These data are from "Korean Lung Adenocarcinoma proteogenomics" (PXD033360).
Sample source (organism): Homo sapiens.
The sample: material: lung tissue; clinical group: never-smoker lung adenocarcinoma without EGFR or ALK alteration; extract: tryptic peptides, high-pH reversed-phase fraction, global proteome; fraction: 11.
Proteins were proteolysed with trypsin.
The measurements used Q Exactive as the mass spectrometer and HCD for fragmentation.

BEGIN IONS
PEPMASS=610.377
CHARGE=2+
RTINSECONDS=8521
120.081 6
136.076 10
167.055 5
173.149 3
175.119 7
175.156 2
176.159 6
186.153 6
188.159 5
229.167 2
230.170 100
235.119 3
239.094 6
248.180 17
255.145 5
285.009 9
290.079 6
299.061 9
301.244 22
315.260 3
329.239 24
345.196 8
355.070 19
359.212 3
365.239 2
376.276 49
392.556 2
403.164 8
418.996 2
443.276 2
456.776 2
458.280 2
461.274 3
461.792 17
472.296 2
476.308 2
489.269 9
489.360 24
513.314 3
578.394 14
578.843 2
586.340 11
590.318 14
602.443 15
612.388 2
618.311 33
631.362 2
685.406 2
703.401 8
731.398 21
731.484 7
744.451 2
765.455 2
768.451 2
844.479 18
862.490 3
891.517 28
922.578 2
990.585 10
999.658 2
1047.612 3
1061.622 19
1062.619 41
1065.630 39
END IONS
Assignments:
| m/z | ion |
|---|---|
| 376.276 | y(1) |
| 489.360 | y(2) |
| 602.443 | y(3) |
| 731.484 | y(4) |
| 489.269 | b(3) |
| 618.311 | b(4) |
| 731.398 | b(5) |
| 844.479 | b(6) |
| 461.274 | a(3) |
| 590.318 | a(4) |
| 703.401 | a(5) |
| 230.170 | cleaved tag |
Plausible peptides:
* (tmt)-MAGELIK(tmt), 0.80
* something unlisted, 0.20